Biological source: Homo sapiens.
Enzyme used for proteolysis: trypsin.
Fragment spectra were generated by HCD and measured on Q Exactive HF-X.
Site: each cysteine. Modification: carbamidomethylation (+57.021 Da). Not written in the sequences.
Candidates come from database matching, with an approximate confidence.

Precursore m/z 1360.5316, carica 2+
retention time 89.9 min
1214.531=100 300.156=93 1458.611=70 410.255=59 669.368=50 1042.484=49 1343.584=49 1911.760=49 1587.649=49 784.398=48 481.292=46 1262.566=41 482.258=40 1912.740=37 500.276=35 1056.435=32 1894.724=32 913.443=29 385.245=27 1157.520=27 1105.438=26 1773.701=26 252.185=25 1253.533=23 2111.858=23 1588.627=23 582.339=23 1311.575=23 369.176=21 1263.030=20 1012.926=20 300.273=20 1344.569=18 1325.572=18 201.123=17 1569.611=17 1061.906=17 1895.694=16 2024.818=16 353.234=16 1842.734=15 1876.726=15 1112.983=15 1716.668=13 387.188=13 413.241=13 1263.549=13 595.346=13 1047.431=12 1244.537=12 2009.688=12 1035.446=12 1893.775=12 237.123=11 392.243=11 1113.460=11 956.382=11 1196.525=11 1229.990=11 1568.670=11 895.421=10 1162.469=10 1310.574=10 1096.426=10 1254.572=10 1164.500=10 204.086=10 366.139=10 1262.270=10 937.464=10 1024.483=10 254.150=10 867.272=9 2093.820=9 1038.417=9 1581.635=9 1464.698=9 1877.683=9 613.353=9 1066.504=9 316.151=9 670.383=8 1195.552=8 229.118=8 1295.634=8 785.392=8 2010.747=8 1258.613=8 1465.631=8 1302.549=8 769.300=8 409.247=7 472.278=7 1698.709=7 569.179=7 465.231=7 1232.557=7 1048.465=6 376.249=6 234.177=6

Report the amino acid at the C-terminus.
K (lysine).

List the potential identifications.
ALDISLS[+79.9663]S[+79.9663]GEEDEGDEEDSTAGTTK[+4.0251]
Estimated confidence: 99%

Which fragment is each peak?
y2 (252.185); y3 (353.234); y4 (410.255); y5 (481.292); y6 (582.339); y7 (669.368); y8 (784.398); y9 (913.443); y10 (1042.484); y11 (1157.520); y12 (1214.531); y13 (1343.584); y14 (1458.611); y15 (1587.649); y16 (1716.668); y17 (1773.701); b3 (300.156); b4 (413.241); b5 (500.276); b6 (613.353); y2-H2O (234.177); y4-H2O (392.243); y9-H2O (895.421); y10-H2O (1024.483); y12-H2O (1196.525); y13-H2O (1325.572); y15-H2O (1569.611); y18-H3PO4 (1842.734); y20-H3PO4++ (1061.906); y21-H3PO4++ (1105.438); b5-H2O (482.258); b6-H2O (595.346); b10-H3PO4 (1035.446); b11-H3PO4 (1164.500); a4 (385.245); a5 (472.278); int IS (201.123); int LD (229.118); int DIS (316.151)

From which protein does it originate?
pre-rRNA 2'-O-ribose RNA methyltransferase FTSJ3 (FTSJ3, Q8IY81), residues 329 to 353.

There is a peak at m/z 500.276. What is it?
The ion b5 gives the peak at m/z 500.276; it corresponds to the first 5 residues (ALDIS), charge 1+.

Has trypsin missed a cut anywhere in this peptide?
No missed sites.